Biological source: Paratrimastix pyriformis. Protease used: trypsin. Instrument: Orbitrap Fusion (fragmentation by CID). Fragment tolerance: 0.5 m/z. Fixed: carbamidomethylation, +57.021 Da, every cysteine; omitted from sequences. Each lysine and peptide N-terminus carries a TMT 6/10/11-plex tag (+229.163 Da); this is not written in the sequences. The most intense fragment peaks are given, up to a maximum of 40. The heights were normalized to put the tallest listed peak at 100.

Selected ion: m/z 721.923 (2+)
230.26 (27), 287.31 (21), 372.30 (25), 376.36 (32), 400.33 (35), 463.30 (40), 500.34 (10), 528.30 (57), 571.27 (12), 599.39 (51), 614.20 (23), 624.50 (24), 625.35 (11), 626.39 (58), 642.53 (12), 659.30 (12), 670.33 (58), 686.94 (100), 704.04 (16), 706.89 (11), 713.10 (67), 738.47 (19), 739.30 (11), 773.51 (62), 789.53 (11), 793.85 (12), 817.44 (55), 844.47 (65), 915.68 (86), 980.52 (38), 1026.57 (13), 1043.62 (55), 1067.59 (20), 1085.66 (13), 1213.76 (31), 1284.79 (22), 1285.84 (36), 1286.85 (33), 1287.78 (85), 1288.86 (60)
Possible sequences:
- GIQAAFYSK [99%]
Mods: only the fixed ones
Formula: C62[13C]8H109N13[15N]2O17
Theoretical neutral mass: 1441.8335 Da
Share of listed intensity explained: 60%
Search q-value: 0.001
Protein: WASH complex subunit 4 (PAPYR_618, A0ABQ8UUT7)
Location: 496-504
Precursor neutral mass: 1441.831 Da
Stretches of unproven order: none
Matched peaks: 376.36 y1, 463.30 y2, 626.39 y3, 773.51 y4, 844.47 y5, 915.68 y6, 1043.62 y7, 287.31 b1, 400.33 b2, 528.30 b3, 599.39 b4, 670.33 b5, 817.44 b6, 980.52 b7, 1067.59 b8, 1026.57 y7-NH3, 372.30 a2, 500.34 a3, 789.53 a6, 713.10 prec-H2O++